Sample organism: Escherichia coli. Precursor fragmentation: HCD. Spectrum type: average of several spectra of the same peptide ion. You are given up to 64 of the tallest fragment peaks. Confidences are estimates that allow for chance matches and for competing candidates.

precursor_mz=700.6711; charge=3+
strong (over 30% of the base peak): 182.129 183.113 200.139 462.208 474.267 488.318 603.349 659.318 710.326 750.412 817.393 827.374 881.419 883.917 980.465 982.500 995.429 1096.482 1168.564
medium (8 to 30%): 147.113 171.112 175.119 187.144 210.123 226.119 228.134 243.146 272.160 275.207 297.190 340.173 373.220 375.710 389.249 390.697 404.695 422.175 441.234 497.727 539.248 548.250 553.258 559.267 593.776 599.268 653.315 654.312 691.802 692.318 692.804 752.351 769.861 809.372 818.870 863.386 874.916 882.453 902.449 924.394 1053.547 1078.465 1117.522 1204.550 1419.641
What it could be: {"QVIDDM[Oxidation]A[Trimethyl]TDATMFDVNKK": 0.99}
PTMs: oxidation on M6 and trimethylation on A7
Elemental formula: C89H146N22O32S2
Share of listed intensity explained: 29%
Protein: Uncharacterized lipoprotein YdcL (ydcL, P64451)
Residues: 205-222
Protein's organism: Escherichia coli
Residues the ladder does not order: Q1-V2, I3-T8
Annotation: 147.113 y(1) | 275.207 y(2) | 389.249 y(3) | 488.318 y(4) | 603.349 y(5) | 750.412 y(6) | 375.710 y(6)++ | 441.234 y(7)++ | 982.500 y(8) | 1053.547 y(9) | 1168.564 y(10) | 228.134 b(2) | 210.123 b(2)-H2O | 553.258 b(5)-H2O | 654.312 b(6)-CH4SO | 200.139 a(2)